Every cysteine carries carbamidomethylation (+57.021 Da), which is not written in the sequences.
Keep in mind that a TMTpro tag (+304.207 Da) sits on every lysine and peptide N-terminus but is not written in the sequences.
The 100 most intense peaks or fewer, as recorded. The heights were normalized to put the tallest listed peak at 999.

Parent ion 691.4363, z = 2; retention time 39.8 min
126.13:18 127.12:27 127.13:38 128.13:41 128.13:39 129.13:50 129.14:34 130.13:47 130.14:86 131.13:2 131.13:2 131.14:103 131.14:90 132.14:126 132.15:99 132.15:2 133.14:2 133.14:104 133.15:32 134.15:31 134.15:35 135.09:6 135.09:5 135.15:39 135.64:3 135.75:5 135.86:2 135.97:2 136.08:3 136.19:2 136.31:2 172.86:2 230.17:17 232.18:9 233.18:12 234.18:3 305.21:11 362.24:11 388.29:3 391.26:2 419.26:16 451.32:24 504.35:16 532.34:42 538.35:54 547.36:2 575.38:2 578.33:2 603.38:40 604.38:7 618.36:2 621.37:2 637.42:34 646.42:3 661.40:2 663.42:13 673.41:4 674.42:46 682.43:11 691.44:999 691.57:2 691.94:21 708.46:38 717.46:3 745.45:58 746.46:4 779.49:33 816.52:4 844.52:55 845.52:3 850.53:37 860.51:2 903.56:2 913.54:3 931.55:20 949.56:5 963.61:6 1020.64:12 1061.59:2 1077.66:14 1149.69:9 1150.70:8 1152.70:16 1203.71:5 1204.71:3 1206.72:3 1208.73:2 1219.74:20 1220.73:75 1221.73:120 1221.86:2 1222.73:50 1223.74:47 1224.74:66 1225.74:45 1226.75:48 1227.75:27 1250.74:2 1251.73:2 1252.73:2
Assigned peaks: 126.13: reporter ion, 127.12: reporter ion, 127.13: reporter ion, 128.13: reporter ion, 128.13: reporter ion, 129.13: reporter ion, 129.14: reporter ion, 130.13: reporter ion, 130.14: reporter ion, 131.13: reporter ion, 131.13: reporter ion, 131.14: reporter ion, 131.14: reporter ion, 132.14: reporter ion, 132.15: reporter ion, 132.15: reporter ion, 133.14: reporter ion, 133.14: reporter ion, 133.15: reporter ion, 134.15: reporter ion, 134.15: reporter ion, 135.15: reporter ion, 305.21: tag ion, 362.24: b1, 391.26: a2, 419.26: b2, 451.32: y1, 504.35: a3, 532.34: b3, 538.35: y2, 575.38: a4, 603.38: b4, 604.38: b4 iso1, 637.42: y3, 646.42: a5, 674.42: b5, 682.43: precursor-H2O²⁺, 691.44: precursor²⁺, 691.94: precursor²⁺ iso1, 708.46: y4, 717.46: a6, 745.45: b6, 746.46: b6 iso1, 779.49: y5, 816.52: a7, 844.52: b7, 845.52: b7 iso1, 850.53: y6, 903.56: a8, 913.54: b8-H2O, 931.55: b8, 963.61: y7, 1020.64: y8
Candidates, best first:
* GGIAAAVSK 99%
Intensity explained: 80%
Backbone bonds with an ion: 8 of 8
Source protein: ADP/ATP translocase 1 (Slc25a4, P48962)
Residues: 15-23
Organism: Mus musculus
Precursor neutral mass: 1380.858 Da
Residues whose order the peaks leave open: none

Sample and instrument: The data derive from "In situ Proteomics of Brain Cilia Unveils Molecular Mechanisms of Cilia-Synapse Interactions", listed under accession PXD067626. Species sampled: Mus musculus. Experimental condition: extract: streptavidin-enriched biotinylated proteins; fraction: fraction 9. Digestion of the proteins employed trypsin. Peptide fragmentation: HCD.